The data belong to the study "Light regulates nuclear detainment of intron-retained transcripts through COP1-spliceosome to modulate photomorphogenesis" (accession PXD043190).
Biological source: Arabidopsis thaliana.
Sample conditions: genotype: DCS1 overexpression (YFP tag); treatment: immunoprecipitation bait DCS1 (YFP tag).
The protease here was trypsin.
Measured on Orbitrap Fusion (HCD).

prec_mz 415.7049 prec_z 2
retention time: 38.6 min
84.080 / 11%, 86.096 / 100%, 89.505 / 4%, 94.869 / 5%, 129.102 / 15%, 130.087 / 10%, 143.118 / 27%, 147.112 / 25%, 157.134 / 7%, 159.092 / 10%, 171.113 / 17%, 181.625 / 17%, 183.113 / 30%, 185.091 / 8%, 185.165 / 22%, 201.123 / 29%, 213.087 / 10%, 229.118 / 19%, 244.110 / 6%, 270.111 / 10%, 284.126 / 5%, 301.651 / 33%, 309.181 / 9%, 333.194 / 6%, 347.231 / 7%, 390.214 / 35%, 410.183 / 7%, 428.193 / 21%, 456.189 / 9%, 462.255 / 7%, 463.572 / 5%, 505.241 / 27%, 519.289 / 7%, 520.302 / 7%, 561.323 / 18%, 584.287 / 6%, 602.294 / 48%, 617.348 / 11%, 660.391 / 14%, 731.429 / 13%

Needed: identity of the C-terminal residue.
K (lysine).

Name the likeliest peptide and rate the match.
LDPDGWK (99%)

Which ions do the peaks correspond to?
imm(K-NH3) = 84.080, imm(L/I) = 86.096, y1-H2O = 129.102, y1-NH3 = 130.087, y1 = 147.112, imm(W) = 159.092, int. DP-CO = 185.091, a2 = 201.123, int. DP = 213.087, b2 = 229.118, int. GW = 244.110, int. PDG = 270.111, y5²⁺ = 301.651, y2 = 333.194, y3 = 390.214, int. PDGW = 456.189, y4 = 505.241, y5-H2O = 584.287, y5 = 602.294